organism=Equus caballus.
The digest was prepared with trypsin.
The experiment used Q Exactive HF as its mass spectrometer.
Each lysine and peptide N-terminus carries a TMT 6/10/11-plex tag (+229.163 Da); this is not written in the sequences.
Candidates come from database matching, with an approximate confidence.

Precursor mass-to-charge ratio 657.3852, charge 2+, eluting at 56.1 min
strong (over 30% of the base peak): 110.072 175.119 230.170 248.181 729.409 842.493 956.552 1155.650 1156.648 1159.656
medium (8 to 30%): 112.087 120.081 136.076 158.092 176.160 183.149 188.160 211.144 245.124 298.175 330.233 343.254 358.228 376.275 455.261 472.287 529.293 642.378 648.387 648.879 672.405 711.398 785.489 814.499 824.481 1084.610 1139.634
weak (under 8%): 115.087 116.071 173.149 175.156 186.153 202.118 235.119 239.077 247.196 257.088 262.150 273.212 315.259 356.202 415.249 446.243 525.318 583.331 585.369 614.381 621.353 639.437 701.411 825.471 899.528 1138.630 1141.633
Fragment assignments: 112.087 [R-NH3 immonium], 158.092 [y(1)-NH3], 175.119 [y(1)], 183.149 [internal LP-CO], 211.144 [internal LP], 230.170 [whole tag], 245.124 [y(2)-NH3], 262.150 [y(2)], 298.175 [internal SLP], 330.233 [a(1)], 358.228 [b(1)], 415.249 [b(2)], 455.261 [y(4)-NH3], 472.287 [y(4)], 529.293 [b(3)], 585.369 [y(5)], 614.381 [a(4)], 642.378 [b(4)], 648.387 [p-H2O++], 648.879 [p-NH3++], 672.405 [y(6)], 701.411 [a(5)], 711.398 [b(5)-H2O], 729.409 [b(5)], 785.489 [y(7)], 814.499 [a(6)], 824.481 [b(6)-H2O], 825.471 [b(6)-NH3], 842.493 [b(6)], 899.528 [y(8)], 956.552 [y(9)]
Leading candidate: QGNLSLPLSR
Chance of being right: 99%
Error: -8.2 ppm
Cleavages seen: 8 of 9
Protein match: NAD kinase 2, mitochondrial (NADK2, A0A3Q2GYY5)
Position in protein: 459-468
Residues the ladder does not order: P7-L8